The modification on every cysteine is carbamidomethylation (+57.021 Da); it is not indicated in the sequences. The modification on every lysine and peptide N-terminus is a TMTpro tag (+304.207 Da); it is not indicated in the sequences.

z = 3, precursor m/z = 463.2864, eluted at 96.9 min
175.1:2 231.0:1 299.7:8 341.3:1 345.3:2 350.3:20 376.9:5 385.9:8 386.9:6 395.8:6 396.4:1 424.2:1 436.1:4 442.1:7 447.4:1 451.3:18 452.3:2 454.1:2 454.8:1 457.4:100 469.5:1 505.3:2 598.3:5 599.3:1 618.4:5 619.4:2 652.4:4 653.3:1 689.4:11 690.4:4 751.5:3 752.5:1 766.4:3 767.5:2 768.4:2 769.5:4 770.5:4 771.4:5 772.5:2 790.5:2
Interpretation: SLLATM(+15.99)K
Match probability: 99%
Calculated mass: 1386.8402 Da | Mass error: -2.0 ppm | Share of listed intensity explained: 75% | Protein: Desmoplakin (DSP, P15924) | Protein's organism: Homo sapiens | Order taken from the database: S1-L2
Marked peaks:
175.1 2 none
231.0 1 none
299.7 8 y2^2
341.3 1 none
345.3 2 none
350.3 20 y3^2
376.9 5 none
385.9 8 y4^2
386.9 6 none
395.8 6 b5^2
396.4 1 none
424.2 1 none
436.1 4 none
442.1 7 none
447.4 1 none
451.3 18 y1
452.3 2 y1 M+1
454.1 2 none
454.8 1 none
457.4 100 parent-H2O^3
469.5 1 none
505.3 2 b2
598.3 5 y2
599.3 1 y2 M+1
618.4 5 b3
619.4 2 b3 M+1
652.4 4 none
653.3 1 none
689.4 11 b4
690.4 4 b4 M+1
751.5 3 none
752.5 1 none
766.4 3 none
767.5 2 none
768.4 2 none
769.5 4 none
770.5 4 y4
771.4 5 none
772.5 2 none
790.5 2 b5

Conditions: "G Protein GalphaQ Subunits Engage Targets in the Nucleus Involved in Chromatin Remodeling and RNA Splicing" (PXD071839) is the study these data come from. organism=Homo sapiens. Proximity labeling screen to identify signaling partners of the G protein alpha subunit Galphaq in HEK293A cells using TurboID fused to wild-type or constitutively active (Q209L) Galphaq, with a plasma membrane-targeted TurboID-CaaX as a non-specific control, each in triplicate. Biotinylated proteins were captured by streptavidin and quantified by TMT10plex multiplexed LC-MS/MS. Experimental condition: strain: HEK293A; material: cells; extract: streptavidin pulldown of biotinylated proteins; multiplexed conditions: Galphaq(Q209L)-TurboID, Galphaq(wild type)-TurboID, TurboID-CaaX control. The sample was digested using trypsin. Instrument: Orbitrap Fusion, CID. Fragment m/z values are accurate only to about 0.5.